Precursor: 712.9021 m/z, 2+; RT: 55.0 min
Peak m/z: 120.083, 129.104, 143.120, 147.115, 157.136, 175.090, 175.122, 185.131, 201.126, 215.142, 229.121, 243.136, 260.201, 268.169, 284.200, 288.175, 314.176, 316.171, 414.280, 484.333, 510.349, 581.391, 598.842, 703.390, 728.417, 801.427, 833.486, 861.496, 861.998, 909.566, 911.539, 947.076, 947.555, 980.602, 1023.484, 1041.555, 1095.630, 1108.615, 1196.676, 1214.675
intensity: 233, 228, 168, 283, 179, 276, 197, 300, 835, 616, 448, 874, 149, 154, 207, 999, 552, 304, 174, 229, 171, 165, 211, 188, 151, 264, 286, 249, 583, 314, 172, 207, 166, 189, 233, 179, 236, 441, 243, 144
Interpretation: DLTDASQLAHLLK, 99%
Modified residues: none
Calculated monoisotopic mass: 1423.7671 Da
Precursor mass error: +15.8 ppm
Matched intensity: 28%
Cleavages seen: 8 of 12
Peptide ends: one end was not made by the enzyme
Order not shown by the fragments: D1-L2, S6-L8, H10-L11
Interpreted peaks: 201.13 (a2), 229.12 (b2), 909.57 (y8), 147.12 (y1), 1196.68 (y11), 1095.63 (y10), 129.10 (y1-H2O), 598.84 (y11 2+), 980.60 (y9), 510.35 (y4), 581.39 (y5), 260.20 (y2)

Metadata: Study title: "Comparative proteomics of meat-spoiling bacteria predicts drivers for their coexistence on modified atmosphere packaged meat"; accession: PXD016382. Sample details: material: bacterial cells; medium: meat simulation medium; time: exponential growth phase. Protease for the digest: trypsin. Tandem mass spectra were obtained on Q Exactive HF-X by means of HCD fragmentation.